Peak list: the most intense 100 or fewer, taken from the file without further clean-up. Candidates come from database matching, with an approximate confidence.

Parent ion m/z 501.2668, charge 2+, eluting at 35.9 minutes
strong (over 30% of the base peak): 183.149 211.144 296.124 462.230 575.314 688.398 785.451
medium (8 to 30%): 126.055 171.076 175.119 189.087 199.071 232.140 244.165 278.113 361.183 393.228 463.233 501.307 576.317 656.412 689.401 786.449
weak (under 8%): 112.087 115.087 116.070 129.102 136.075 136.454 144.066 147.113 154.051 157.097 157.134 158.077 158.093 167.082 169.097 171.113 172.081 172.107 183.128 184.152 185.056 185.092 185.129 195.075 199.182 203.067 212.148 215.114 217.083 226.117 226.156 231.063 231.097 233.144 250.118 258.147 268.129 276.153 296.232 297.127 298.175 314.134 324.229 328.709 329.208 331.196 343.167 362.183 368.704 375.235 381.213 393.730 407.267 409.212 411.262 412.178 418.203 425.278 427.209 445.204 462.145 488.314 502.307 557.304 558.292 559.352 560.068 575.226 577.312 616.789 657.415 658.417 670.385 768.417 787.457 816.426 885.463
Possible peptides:
* ESPLITEGR (99%)
Mods: none
Elemental formula: C42H72N12O16
Calculated mass: 1000.5189 Da
Matched intensity: 76%
Bonds covered: 7 of 8
From protein: Aminotransferase (tyrB, Q1LPM2)
Location: 88-96
Neutral mass: 1000.519 Da
Explained peaks: y(1) = 175.12, y(2) = 232.14, y(3) = 361.18, y(4) = 462.23, y(5) = 575.31, y(6) = 688.40, y(7) = 785.45, y(7) 2+ = 393.23, b(2) = 217.08, b(3) = 314.13, y(1)-NH3 = 158.09, y(2)-NH3 = 215.11, y(4)-NH3 = 445.20, y(5)-H2O = 557.30, y(5)-NH3 = 558.29, y(6)-H2O = 670.39, y(7)-NH3 = 768.42, b(2)-H2O = 199.07, b(3)-H2O = 296.12, b(4)-H2O = 409.21, a(2) = 189.09, internal SP-CO = 157.10, internal SP-H2O = 167.08, internal PL-CO = 183.15, internal SP = 185.09, internal PL = 211.14, internal TE = 231.10, internal SPL = 298.18, internal PLI = 324.23, internal SPLI = 411.26, internal PLIT = 425.28, immonium R-NH3 = 112.09, internal PL-CO iso1 = 184.15, internal PL iso1 = 212.15, y(2) iso1 = 233.14, b(3)-H2O iso1 = 297.13, y(3) iso1 = 362.18, y(7) 2+ iso1 = 393.73, y(4) iso1 = 463.23, y(5) iso1 = 576.32, y(6) iso1 = 689.40, y(7) iso1 = 786.45, y(7) iso2 = 787.46

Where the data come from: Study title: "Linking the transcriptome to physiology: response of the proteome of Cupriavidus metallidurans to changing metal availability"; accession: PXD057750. Source species: Cupriavidus metallidurans CH34. Experimental condition: medium: Tris-buffered mineral salt medium with sodium gluconate. Digestion enzyme: trypsin. Peptides were fragmented with HCD and the spectra were recorded on Orbitrap Exploris 480.